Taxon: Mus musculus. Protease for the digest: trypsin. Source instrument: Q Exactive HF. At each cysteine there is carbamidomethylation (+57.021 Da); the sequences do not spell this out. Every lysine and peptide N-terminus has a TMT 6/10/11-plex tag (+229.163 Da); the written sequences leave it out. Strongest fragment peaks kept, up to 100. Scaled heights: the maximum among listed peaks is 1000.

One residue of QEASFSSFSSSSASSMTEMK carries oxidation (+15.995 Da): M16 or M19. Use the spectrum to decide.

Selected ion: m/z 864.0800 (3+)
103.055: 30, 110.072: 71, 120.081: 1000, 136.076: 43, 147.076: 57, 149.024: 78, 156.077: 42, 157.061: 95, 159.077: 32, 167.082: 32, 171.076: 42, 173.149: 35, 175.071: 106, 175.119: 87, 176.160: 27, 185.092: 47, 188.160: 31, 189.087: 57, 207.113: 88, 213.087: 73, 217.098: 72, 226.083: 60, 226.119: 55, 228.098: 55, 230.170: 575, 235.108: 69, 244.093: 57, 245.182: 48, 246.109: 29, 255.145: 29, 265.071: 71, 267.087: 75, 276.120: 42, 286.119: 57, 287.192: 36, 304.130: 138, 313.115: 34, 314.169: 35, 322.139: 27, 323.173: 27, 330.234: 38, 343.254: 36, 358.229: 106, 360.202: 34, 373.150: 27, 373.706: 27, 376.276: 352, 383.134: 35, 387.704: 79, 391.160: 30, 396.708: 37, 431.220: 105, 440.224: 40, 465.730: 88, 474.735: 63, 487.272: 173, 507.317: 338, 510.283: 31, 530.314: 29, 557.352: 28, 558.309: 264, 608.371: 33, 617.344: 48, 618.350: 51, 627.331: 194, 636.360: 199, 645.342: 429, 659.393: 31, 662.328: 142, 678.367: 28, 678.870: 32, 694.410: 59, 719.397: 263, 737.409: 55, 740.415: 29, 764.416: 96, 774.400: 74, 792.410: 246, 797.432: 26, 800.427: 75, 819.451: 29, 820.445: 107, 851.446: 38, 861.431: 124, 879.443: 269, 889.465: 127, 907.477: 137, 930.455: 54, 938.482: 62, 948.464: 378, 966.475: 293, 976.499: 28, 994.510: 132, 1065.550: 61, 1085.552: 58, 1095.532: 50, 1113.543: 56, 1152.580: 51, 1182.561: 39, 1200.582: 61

The modification is placed on M16, which gives QEASFSSFSSSSASSM(ox)TEMK. The modification must be on M16, not on M19, to fit y2 at 507.317, y3 at 636.360 and y4 at 737.409.

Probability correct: 99%
Peak identities: {"y1": 376.276, "y2": 507.317, "y3": 636.360, "y4": 737.409, "b1": 358.229, "b2": 487.272, "b3": 558.309, "b4": 645.342, "b5": 792.410, "b6": 879.443, "b7": 966.475, "b8": 1113.543, "b9": 1200.582, "y3-H2O": 618.350, "y4-H2O": 719.397, "y4-H2O++": 360.202, "y5-CH4SO": 820.445, "y6-CH4SO": 907.477, "y7-CH4SO": 994.510, "y8-CH4SO": 1065.550, "y9-CH4SO": 1152.580, "b4-H2O": 627.331, "b5-H2O": 774.400, "b6-H2O": 861.431, "b7-H2O": 948.464, "b8-H2O": 1095.532, "b9-H2O": 1182.561, "a1": 330.234, "a3": 530.314, "a4": 617.344, "a5": 764.416, "a6": 851.446, "a7": 938.482, "a8": 1085.552, "internal SS-CO": 147.076, "internal SS-H2O": 157.061, "internal AS": 159.077, "internal SS": 175.071, "internal SF-CO": 207.113, "internal SF-H2O": 217.098, "internal SSA-H2O": 228.098, "internal SF": 235.108, "internal SSA": 246.109, "internal SFS-H2O": 304.130, "internal SFS": 322.139, "immonium F": 120.081, "cleaved tag": 230.170}